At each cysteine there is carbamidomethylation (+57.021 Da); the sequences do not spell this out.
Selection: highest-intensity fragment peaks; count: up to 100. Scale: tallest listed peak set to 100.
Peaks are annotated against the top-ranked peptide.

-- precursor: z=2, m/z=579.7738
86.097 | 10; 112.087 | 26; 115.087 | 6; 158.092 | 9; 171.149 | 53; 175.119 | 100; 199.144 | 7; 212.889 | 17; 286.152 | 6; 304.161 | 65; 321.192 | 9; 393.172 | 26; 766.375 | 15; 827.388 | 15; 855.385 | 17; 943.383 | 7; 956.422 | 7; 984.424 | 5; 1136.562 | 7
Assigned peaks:
immonium R-NH3 112.087
y(1)-NH3 158.092
a(2) 171.149
y(1) 175.119
b(2) 199.144
y(2)-H2O 286.152
y(2) 304.161
b(4) 393.172
y(6) 766.375
a(8) 827.388
b(8) 855.385
y(8)-NH3 943.383
b(9) 984.424
Candidate sequences:
1) VVGDVFSEER, carrying a sodium ion in place of a proton (+21.982 Da) at an undetermined site (40%)
Neutral mass: 1157.533 Da

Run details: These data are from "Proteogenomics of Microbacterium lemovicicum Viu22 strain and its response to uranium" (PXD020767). The biological material was derived from Microbacterium sp. LEw-1055. Conditions of this sample: strain: Viu22. The digest was prepared with trypsin. Tandem mass spectra were obtained on Q Exactive HF.